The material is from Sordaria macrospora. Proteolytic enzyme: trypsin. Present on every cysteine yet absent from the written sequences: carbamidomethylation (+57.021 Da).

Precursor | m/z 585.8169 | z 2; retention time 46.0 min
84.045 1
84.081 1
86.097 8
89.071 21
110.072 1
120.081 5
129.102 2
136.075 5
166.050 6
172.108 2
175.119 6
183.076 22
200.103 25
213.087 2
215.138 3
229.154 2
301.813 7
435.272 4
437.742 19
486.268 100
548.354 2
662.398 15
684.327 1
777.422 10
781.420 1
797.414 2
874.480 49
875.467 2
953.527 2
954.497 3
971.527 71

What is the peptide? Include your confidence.
AQPPDNIFIR
Probability: 0.99

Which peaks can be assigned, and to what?
y1 175.12, y3 435.27, y4 548.35, y5 662.40, y6 777.42, y7 874.48, y7 2+ 437.74, y8 971.53, y8 2+ 486.27, b2 200.10, y8-H2O 953.53, y8-NH3 954.50, b2-NH3 183.08, a2 172.11, internal PD 213.09, imm Q-NH3 84.05, imm L/I 86.10, imm F 120.08

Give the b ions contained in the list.
b2.